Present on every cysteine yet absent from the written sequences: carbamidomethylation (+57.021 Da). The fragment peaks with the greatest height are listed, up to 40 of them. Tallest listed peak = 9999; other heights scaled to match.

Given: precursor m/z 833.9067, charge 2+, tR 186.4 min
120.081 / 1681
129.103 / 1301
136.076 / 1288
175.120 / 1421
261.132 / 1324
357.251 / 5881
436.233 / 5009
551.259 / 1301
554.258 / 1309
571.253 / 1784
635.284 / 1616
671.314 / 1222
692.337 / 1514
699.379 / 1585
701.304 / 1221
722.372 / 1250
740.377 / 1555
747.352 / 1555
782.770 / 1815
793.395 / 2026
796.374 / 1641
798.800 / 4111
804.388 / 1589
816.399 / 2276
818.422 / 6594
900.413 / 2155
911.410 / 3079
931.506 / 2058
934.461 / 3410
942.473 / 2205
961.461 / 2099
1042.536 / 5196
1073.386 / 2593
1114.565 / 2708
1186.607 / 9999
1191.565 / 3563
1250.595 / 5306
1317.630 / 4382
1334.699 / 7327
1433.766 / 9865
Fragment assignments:
357.25  y3
818.42  y7
931.51  y8
1250.60  y11
129.10  y1-H2O
1317.63  y12-CH4SO
571.25  b6-H2O
Rank 1: ALTMDGM(+15.99)LCMGIPLK
Est. probability: 90%
Chemical formula: C70H123N17O21S4
Calculated mass: 1665.7962 Da
Error: +1.6 ppm
Intensity explained: 23%
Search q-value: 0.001
Protein: Splicing factor U2AF family SnRNP auxilary factor large subunit, RRM domain-containing protein (BN1205_010950, A0A125YLP2)
Residues: 333-347

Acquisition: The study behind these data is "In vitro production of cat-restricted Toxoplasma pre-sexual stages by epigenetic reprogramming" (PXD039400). Species listed for the study: Homo sapiens and Toxoplasma gondii RH. Recorded for this sample: strain: RH AP2XII-1 mAID / AP2XI-2 mAID; material: infected human foreskin fibroblast cells; genotype: AP2XII-1 and AP2XI-2 conditional double knockdown (auxin-inducible degron); treatment: indole-3-acetic acid (AP2 depletion); time: 48 h; medium: DMEM with 10% fetal bovine serum. Enzyme used for proteolysis: trypsin. The mass spectrometer used for acquisition was Q Exactive HF.